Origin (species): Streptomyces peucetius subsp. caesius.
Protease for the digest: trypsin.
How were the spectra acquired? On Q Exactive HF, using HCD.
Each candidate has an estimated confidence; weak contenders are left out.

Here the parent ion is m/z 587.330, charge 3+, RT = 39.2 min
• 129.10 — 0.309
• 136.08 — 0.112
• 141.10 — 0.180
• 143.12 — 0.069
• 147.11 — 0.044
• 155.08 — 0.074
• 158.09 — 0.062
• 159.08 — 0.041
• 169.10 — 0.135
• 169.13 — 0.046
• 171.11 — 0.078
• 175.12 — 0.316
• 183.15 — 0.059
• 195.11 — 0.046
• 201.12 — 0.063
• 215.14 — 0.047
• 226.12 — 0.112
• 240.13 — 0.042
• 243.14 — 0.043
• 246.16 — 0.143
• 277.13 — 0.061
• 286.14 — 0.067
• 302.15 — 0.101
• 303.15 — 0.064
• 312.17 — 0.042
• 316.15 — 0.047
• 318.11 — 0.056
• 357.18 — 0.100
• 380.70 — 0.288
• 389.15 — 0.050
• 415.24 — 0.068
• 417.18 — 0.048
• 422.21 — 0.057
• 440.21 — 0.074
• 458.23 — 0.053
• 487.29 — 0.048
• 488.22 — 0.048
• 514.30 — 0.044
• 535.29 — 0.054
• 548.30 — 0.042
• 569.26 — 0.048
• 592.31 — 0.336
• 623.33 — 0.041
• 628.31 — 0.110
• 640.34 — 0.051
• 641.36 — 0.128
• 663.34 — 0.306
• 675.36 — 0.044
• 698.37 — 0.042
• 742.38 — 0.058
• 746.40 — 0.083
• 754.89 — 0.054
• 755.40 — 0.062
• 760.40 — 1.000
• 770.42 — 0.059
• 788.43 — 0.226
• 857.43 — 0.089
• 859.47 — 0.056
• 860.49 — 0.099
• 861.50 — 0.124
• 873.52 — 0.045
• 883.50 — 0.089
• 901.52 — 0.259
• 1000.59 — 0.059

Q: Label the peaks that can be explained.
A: 175.12 [y(1)], 535.29 [y(5)], 592.31 [y(6)], 663.34 [y(7)], 760.40 [y(8)], 380.70 [y(8)(2+)], 859.47 [y(9)], 487.29 [b(5)], 641.36 [b(7)], 788.43 [b(8)], 901.52 [b(9)], 1000.59 [b(10)], 158.09 [y(1)-17], 742.38 [y(8)-18], 770.42 [b(8)-18], 883.50 [b(9)-18], 873.52 [a(9)], 141.10 [internal-PA-28], 155.08 [internal-PG], 159.08 [internal-TG], 169.10 [internal-PA], 201.12 [internal-VT], 226.12 [internal-PAG], 302.15 [internal-PGF], 357.18 [internal-TGTP], 415.24 [internal-PGFL]

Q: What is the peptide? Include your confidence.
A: KVTGTPGFLVPAGGTTTR [very high, 99%]

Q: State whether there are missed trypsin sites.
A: 1; cleavage was missed after K1.

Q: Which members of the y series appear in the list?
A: y1, y5, y6, y7, y8 and y9.

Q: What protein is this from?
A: NUDIX hydrolase (OGH68_27780, A0ABY6IGS0), residues 211 to 228.